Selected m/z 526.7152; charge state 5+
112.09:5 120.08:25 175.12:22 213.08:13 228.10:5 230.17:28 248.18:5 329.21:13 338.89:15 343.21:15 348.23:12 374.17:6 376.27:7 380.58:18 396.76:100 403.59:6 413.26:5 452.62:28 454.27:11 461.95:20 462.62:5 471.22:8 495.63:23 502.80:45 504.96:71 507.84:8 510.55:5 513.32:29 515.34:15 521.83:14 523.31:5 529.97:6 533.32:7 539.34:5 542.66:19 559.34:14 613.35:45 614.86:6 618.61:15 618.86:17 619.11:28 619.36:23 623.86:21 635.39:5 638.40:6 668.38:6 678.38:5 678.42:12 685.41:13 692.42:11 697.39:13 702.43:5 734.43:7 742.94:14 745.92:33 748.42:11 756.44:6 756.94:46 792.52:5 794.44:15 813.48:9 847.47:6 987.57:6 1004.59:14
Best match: (tmt)-RGIEK(tmt)PPFELPDFIK(tmt)R (prob. 99%)
Elemental formula: C115[13C]12H204N27[15N]3O29 | Calculated monoisotopic mass: 2628.5724 Da | Explained intensity: 73% | Cleavages seen: 10 of 15 | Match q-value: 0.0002 | Protein match: Splicing factor 3B subunit 2 (Sf3b2, Q3UJB0) | Neutral mass: 2628.540 Da | Order not fixed by the main ion series: R1-E4, F13-K15
Fragment assignments: 112.09 = Imm-R-NH3 | 120.08 = Imm-F | 175.12 = y1 | 213.08 = int(PD) | 230.17 = whole tag | 343.21 = b4^2+ | 348.23 = b5^3+ | 374.17 = int(PFE) | 380.58 = b6^3+ | 396.76 = y4^2+ | 454.27 = y5^2+ | 461.95 = b8^3+ | 471.22 = int(PPFE) | 502.80 = y6^2+ | 504.96 = b9^3+ | 513.32 = b5-NH3^2+ | 515.34 = y2-NH3 | 521.83 = b5^2+ | 523.31 = parent-NH3^5+ | 529.97 = y11^3+ | 539.34 = b3-NH3 | 542.66 = b10^3+ | 559.34 = y7^2+ | 613.35 = b12^3+ | 614.86 = y8-H2O^2+ | 623.86 = y8^2+ | 668.38 = b4-NH3 | 685.41 = b4 | 692.42 = b8^2+ | 697.39 = y9^2+ | 745.92 = y10^2+ | 748.42 = b9-NH3^2+ | 756.94 = b9^2+ | 792.52 = y4 | 794.44 = y11^2+ | 813.48 = b10^2+ | 987.57 = y6-NH3 | 1004.59 = y6

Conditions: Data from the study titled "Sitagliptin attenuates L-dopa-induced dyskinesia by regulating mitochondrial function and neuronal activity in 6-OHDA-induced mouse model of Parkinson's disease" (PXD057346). Organism: Mus musculus. The study tests whether sitagliptin, an antidiabetic drug, reduces L-dopa-induced dyskinesia in a mouse model of Parkinson's disease made by unilateral 6-OHDA lesion. Lesioned mice received L-dopa with vehicle or with sitagliptin for 11 days, and striatal proteomes were compared by TMT 11-plex labelling with high-pH fractionation. Conditions of this sample: run type: fraction series; material: striatum; mixed conditions: vehicle + L-dopa and sitagliptin + L-dopa; fraction: fraction 03. Proteolysis was carried out with trypsin. MS instrument: Orbitrap Exploris 240 | fragmentation: HCD.